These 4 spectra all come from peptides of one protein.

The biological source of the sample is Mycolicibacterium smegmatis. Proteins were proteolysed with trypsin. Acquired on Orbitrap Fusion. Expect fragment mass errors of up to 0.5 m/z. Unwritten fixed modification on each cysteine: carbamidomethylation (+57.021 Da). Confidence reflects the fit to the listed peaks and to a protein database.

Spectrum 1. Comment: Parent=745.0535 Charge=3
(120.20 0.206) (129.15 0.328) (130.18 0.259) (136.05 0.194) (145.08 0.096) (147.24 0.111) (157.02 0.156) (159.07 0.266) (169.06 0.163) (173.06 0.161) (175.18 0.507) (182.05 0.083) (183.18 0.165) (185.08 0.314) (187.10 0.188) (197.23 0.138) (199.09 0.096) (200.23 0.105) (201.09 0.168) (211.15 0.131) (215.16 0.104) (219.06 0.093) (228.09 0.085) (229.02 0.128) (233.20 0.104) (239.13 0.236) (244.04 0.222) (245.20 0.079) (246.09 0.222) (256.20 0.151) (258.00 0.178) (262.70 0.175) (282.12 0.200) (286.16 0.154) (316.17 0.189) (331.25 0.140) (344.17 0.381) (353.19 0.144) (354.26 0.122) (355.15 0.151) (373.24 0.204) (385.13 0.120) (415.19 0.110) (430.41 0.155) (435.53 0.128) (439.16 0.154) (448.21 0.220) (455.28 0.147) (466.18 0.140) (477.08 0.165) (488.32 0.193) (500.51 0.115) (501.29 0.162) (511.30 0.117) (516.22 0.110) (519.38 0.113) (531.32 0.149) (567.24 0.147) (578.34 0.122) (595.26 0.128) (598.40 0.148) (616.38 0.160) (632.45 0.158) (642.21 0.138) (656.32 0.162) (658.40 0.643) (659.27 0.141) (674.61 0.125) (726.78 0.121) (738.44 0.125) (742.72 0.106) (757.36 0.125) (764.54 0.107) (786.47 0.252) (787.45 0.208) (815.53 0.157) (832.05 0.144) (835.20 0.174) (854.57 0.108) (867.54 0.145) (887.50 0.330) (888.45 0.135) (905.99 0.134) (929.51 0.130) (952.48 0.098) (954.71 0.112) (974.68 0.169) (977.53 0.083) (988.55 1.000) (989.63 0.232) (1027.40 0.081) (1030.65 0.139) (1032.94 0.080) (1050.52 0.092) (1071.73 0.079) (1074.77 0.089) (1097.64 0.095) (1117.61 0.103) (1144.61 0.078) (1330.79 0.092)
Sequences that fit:
1. SSSPALAAAFADGVTTQGLDVVR: very high, 99%
Interpreted peaks:
- 988.55: y9
- 658.40: y6
- 175.18: y1
- 887.50: y8
- 786.47: y7
- 989.63: y9 isotope
- 120.20: imm(F)
- 373.24: y3
- 488.32: y4
- 256.20: y2-H2O
- 659.27: y6 isotope
- 888.45: y8 isotope
- 738.44: b9-H2O
- 1330.79: y13
- 1071.73: b12-H2O
- 1144.61: y11

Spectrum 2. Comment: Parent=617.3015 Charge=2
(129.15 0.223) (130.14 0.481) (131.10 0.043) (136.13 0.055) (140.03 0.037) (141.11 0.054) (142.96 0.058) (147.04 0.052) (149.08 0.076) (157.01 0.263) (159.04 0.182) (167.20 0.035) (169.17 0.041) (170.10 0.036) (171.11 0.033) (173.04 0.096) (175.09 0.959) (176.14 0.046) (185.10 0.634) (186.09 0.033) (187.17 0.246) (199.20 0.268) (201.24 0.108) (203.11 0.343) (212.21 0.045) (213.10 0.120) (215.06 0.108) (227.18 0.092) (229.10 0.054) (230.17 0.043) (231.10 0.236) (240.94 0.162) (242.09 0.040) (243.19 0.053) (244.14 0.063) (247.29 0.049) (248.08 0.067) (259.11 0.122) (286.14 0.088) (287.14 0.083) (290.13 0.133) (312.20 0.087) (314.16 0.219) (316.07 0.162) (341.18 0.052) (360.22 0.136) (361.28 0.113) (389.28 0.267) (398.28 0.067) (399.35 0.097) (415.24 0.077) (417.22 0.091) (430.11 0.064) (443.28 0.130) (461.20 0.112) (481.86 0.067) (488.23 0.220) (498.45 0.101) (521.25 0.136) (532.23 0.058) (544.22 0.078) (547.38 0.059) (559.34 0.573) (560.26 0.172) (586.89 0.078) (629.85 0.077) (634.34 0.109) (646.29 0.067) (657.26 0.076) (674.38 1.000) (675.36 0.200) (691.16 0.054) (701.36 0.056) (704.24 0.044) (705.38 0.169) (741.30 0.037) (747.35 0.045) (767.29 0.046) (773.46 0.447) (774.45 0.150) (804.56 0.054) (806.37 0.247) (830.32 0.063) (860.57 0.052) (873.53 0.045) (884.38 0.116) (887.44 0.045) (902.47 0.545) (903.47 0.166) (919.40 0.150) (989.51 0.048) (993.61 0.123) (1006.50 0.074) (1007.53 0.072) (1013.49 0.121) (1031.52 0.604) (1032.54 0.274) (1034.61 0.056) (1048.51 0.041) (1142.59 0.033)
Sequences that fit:
1. TTEEVDAVVDR: very high, 99%
Interpreted peaks:
- 674.38: y6
- 175.09: y1 or a2
- 185.10: b2-H2O
- 1031.52: y9
- 559.34: y5
- 902.47: y8
- 773.46: y7
- 203.11: b2
- 1032.54: y9 isotope
- 389.28: y3
- 488.23: y4
- 314.16: b3-H2O
- 903.47: y8 isotope
- 774.45: y7 isotope
- 290.13: y2
- 1013.49: y9-H2O
- 461.20: b4
- 532.23: a5

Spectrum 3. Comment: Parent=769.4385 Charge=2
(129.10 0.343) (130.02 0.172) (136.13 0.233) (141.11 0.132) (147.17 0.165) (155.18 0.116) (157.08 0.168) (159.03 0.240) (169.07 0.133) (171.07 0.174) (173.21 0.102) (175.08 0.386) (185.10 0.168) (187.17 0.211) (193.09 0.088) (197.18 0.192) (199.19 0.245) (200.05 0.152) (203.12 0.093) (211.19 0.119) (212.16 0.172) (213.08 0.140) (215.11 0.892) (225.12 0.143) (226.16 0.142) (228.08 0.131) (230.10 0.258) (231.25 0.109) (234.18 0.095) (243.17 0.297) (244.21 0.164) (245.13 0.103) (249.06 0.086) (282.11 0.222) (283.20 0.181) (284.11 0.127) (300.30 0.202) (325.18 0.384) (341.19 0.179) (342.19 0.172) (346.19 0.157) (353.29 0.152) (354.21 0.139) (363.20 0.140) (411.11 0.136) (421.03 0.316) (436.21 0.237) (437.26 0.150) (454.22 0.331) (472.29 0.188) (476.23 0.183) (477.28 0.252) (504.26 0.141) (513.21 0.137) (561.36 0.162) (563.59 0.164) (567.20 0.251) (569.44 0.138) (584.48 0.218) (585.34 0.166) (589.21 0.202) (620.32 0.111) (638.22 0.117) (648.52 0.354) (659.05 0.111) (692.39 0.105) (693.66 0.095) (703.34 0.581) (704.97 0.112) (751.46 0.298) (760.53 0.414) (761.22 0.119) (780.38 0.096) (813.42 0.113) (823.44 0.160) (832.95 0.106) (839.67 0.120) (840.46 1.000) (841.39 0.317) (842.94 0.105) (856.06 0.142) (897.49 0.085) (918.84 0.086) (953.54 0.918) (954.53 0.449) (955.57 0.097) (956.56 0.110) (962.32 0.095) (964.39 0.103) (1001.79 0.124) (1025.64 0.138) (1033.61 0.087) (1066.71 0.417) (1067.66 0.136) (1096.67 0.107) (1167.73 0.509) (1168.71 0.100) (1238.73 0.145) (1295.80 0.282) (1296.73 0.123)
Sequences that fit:
1. EIGATIIHNLITSR: very high, 99%
Interpreted peaks:
- 840.46: y7
- 953.54: y8
- 215.11: a2
- 703.34: y6
- 1167.73: y10
- 954.53: y8 isotope
- 1066.71: y9
- 760.53: precursor-H2O++
- 175.08: y1
- 648.52: y12++
- 454.22: b5-H2O
- 841.39: y7 isotope
- 421.03: y7++
- 243.17: b2
- 1295.80: y12
- 477.28: y8++
- 282.11: b3-H2O
- 584.48: y10++
- 300.30: b3
- 472.29: b5
- 476.23: y4
- 157.08: y1-H2O
- 585.34: b6
- 823.44: y7-NH3
- 346.19: y3-NH3
- 353.29: b4-H2O
- 1238.73: y11
- 225.12: b2-H2O
- 363.20: y3
- 1067.66: y9 isotope
- 1296.73: y12 isotope
- 704.97: y13++
- 1168.71: y10 isotope

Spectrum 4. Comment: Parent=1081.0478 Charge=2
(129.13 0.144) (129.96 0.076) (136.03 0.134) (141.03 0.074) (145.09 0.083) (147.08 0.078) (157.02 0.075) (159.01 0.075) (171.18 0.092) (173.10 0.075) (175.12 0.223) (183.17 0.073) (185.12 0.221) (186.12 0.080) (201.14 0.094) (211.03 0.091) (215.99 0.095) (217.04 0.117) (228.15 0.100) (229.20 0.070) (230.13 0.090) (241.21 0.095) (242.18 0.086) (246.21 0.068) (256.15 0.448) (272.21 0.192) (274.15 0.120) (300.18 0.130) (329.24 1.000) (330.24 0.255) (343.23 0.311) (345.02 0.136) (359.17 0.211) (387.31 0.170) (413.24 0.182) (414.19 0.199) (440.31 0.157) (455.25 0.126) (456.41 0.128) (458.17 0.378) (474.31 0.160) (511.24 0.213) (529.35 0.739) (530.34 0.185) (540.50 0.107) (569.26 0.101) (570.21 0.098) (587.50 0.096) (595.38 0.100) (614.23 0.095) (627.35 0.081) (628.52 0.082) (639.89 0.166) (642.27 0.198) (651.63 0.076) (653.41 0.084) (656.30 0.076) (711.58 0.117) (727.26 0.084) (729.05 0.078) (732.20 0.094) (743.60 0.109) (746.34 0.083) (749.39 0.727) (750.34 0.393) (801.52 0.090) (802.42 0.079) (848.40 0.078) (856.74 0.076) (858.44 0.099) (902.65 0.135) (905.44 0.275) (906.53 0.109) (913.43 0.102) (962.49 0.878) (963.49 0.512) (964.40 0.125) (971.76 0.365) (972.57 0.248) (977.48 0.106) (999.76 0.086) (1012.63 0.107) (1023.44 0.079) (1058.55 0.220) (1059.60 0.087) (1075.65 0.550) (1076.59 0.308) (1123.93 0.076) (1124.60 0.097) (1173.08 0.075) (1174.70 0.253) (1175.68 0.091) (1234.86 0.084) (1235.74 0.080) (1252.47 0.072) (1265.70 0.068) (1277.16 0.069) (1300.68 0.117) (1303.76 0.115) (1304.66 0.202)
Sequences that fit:
1. DTGLAAISEEVIGGVPAHDGPR: very high, 99%
Interpreted peaks:
- 329.24: y3
- 962.49: y10
- 529.35: b6
- 749.39: y7
- 1075.65: y11
- 963.49: y10 isotope
- 256.15: b3-H2O
- 750.34: y7 isotope
- 458.17: b5
- 1076.59: y11 isotope
- 905.44: y9
- 1174.70: y12
- 175.12: y1
- 1058.55: y11-NH3 or a11
- 511.24: b6-H2O
- 359.17: a4
- 642.27: b7
- 272.21: y2
- 530.34: b6 isotope
- 387.31: b4
- 440.31: b5-H2O
- 274.15: b3
- 217.04: b2
- 1303.76: y13
- 906.53: y9 isotope
- 858.44: b9
- 1175.68: y12 isotope
- 1023.44: y21++
- 848.40: y8
- 246.21: a3

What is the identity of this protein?
Phosphomannomutase/phosphoglucomutase (MSMEG_1834, A0QTG6).

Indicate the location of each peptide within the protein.
SSSPALAAAFADGVTTQGLDVVR (57-79), DTGLAAISEEVIGGVPAHDGPR (127-148), EIGATIIHNLITSR (279-292), TTEEVDAVVDR (439-449).

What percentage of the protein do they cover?
70 of 472 residues (15%).